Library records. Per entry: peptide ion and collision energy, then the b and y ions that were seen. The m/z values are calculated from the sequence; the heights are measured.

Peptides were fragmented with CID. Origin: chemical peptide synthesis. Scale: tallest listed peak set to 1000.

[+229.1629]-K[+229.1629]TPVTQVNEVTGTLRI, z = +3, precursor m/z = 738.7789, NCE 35
280.182/22 (y5++)
288.203/11 (y2)
294.218/56 (b1++)
330.706/89 (y6++)
344.742/144 (b2++)
380.240/11 (y7++)
393.268/11 (b3++)
401.287/33 (y3)
442.802/178 (b4++)
493.326/256 (b5++)
502.335/167 (y4)
551.317/67 (y10++)
557.355/1000 (b6++)
559.356/189 (y5)
587.428/178 (b1)
606.889/678 (b7++)
615.346/189 (y11++)
660.404/500 (y6)
663.911/544 (b8++)
665.870/133 (y12++)
688.476/667 (b2)
715.404/133 (y13++)
728.432/355 (b9++)
759.472/256 (y7)
763.930/44 (y14++)
777.966/344 (b10++)
785.529/11 (b3)
814.454/22 (y15++)
828.490/133 (b11++)
857.001/78 (b12++)
884.597/178 (b4)
888.515/222 (y8)
964.067/44 (b14++)
985.645/189 (b5)
1002.558/500 (y9)
1042.117/22 (b15++)
1101.626/256 (y10)
1113.703/56 (b6)
1212.772/67 (b7)
1229.685/67 (y11)
1330.733/78 (y12)
1526.854/44 (y14)
1627.901/11 (y15)

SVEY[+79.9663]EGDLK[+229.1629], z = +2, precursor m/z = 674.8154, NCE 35
316.150/60 (b3)
331.208/10 (y4++)
376.276/1000 (y1)
489.360/470 (y2)
517.244/30 (y6++)
559.180/420 (b4)
581.765/770 (y7++)
604.387/210 (y3)
631.299/50 (y8++)
661.408/770 (y4)
688.223/190 (b5)
745.244/70 (b6)
790.451/630 (y5)
860.271/290 (b7)
973.355/430 (b8)
1033.480/340 (y6)
1162.523/70 (y7)

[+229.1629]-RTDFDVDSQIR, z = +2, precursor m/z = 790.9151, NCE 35
288.203/10 (y2)
359.198/10 (y6++)
386.271/60 (b1)
432.724/20 (b5++)
482.258/20 (b6++)
487.319/30 (b2)
503.294/1000 (y4)
539.772/30 (b7++)
583.288/10 (b8++)
602.346/350 (b3)
618.321/30 (y5)
647.317/50 (b9++)
703.859/50 (b10++)
717.389/580 (y6)
749.414/40 (b4)
832.416/30 (y7)
864.441/510 (b5)
963.510/30 (b6)
979.484/420 (y8)
1078.537/780 (b7)
1094.511/30 (y9)
1195.559/90 (y10)
1293.627/20 (b9)
1406.711/70 (b10)

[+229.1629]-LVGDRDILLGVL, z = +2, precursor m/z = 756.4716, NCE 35
231.170/10 (y2)
288.192/10 (y3)
343.254/100 (b1)
401.276/10 (y4)
442.323/90 (b2)
443.253/170 (b6++)
499.344/90 (b3)
514.360/10 (y5)
535.814/140 (y10++)
556.337/140 (b8++)
585.348/20 (y11++)
612.879/250 (b9++)
614.371/220 (b4)
627.444/50 (y6)
641.390/950 (b10++)
690.924/1000 (b11++)
742.471/70 (y7)
770.472/10 (b5)
885.499/70 (b6)
898.572/150 (y8)
998.583/30 (b7)
1013.599/20 (y9)
1070.620/60 (y10)
1111.667/50 (b8)
1169.689/100 (y11)
1224.751/30 (b9)
1281.773/60 (b10)

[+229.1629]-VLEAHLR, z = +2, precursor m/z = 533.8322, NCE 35
175.119/330 (y1)
248.653/40 (y4++)
288.203/170 (y2)
313.174/20 (y5++)
329.239/400 (b1)
390.234/710 (b5++)
425.262/80 (y3)
442.323/170 (b2)
446.776/210 (b6++)
496.299/1000 (y4)
571.365/930 (b3)
625.342/200 (y5)
642.402/410 (b4)
738.426/530 (y6)
779.461/490 (b5)
892.545/480 (b6)

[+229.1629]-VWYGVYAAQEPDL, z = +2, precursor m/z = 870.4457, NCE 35
329.239/40 (b1)
344.182/520 (y3)
473.224/160 (y4)
515.318/40 (b2)
601.283/130 (y5)
672.320/120 (y6)
678.381/50 (b3)
735.403/30 (b4)
743.357/140 (y7)
834.471/250 (b5)
906.420/150 (y8)
997.534/210 (b6)
1005.489/10 (y9)
1062.510/30 (y10)
1068.572/240 (b7)
1139.609/310 (b8)
1225.573/20 (y11)
1267.667/390 (b9)
1396.710/1000 (b10)
1411.653/50 (y12)

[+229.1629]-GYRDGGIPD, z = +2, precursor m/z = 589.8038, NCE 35
231.098/770 (y2)
287.192/50 (b1)
344.182/20 (y3)
361.195/1000 (b4++)
365.180/10 (y7++)
389.706/70 (b5++)
401.203/20 (y4)
418.217/510 (b6++)
446.712/20 (y8++)
450.255/90 (b2)
458.225/50 (y5)
474.759/870 (b7++)
523.285/580 (b8++)
573.251/40 (y6)
606.356/50 (b3)
721.383/150 (b4)
729.353/50 (y7)
778.405/10 (b5)
835.426/170 (b6)
892.416/40 (y8)
948.510/920 (b7)

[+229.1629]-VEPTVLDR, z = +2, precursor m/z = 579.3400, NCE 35
175.119/220 (y1)
290.146/10 (y2)
329.239/170 (b1)
403.230/20 (y3)
458.281/590 (b2)
502.298/20 (y4)
555.334/10 (b3)
603.346/10 (y5)
656.382/130 (b4)
700.399/620 (y6)
755.450/300 (b5)
829.441/250 (y7)
868.534/180 (b6)
983.561/1000 (b7)

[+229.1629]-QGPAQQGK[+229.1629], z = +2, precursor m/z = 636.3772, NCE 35
358.229/540 (b1)
376.276/190 (y1)
380.729/10 (y5++)
415.250/220 (b2)
429.256/10 (y6++)
433.297/380 (y2)
457.766/40 (y7++)
512.303/20 (b3)
561.356/280 (y3)
583.340/280 (b4)
689.414/180 (y4)
711.399/150 (b5)
760.451/50 (y5)
839.457/280 (b6)
857.504/360 (y6)
896.479/140 (b7)
914.526/1000 (y7)

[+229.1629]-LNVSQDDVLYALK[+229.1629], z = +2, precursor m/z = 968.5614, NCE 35
343.254/160 (b1)
376.276/420 (y1)
457.297/410 (b2)
489.360/350 (y2)
556.366/320 (b3)
560.397/430 (y3)
643.398/170 (b4)
723.460/520 (y4)
771.456/140 (b5)
836.544/370 (y5)
886.483/790 (b6)
935.613/770 (y6)
1001.510/1000 (b7)
1050.640/700 (y7)
1100.578/430 (b8)
1165.667/220 (y8)
1213.663/480 (b9)
1293.725/110 (y9)
1376.726/340 (b10)
1380.757/470 (y10)
1447.763/310 (b11)
1479.826/110 (y11)
1560.847/240 (b12)
1593.869/230 (y12)

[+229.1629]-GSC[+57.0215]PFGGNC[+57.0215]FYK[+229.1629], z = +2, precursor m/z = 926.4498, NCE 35
287.192/20 (b1)
374.224/100 (b2)
376.276/440 (y1)
509.255/40 (y6++)
534.254/500 (b3)
537.766/40 (y7++)
539.339/340 (y2)
611.300/30 (y8++)
631.307/140 (b4)
659.826/110 (y9++)
686.407/200 (y3)
739.842/100 (y10++)
778.376/450 (b5)
783.358/110 (y11++)
835.397/180 (b6)
846.438/450 (y4)
892.418/200 (b7)
960.481/150 (y5)
1006.461/280 (b8)
1017.503/260 (y6)
1074.524/690 (y7)
1166.492/200 (b9)
1221.592/110 (y8)
1313.560/260 (b10)
1318.645/1000 (y9)
1476.624/250 (b11)
1478.676/160 (y10)
1565.708/130 (y11)

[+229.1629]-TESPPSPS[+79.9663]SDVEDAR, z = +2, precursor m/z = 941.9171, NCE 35
331.218/80 (b1)
361.183/40 (y3)
460.260/380 (b2)
479.679/50 (y8++)
490.226/160 (y4)
528.206/100 (y9++)
547.292/410 (b3)
589.294/320 (y5)
620.248/140 (y11++)
644.345/140 (b4)
668.774/130 (y12++)
704.321/230 (y6)
712.290/190 (y13++)
741.398/230 (b5)
776.812/200 (y14++)
791.353/530 (y7)
828.430/670 (b6)
925.483/1000 (b7)
958.351/170 (y8)
1055.404/260 (y9)
1092.481/90 (b8)
1142.436/210 (y10)
1179.513/80 (b9)
1239.489/950 (y11)
1294.540/110 (b10)
1336.542/220 (y12)
1393.609/80 (b11)
1423.574/100 (y13)
1522.651/50 (b12)
1552.616/20 (y14)
1637.678/180 (b13)
1708.715/160 (b14)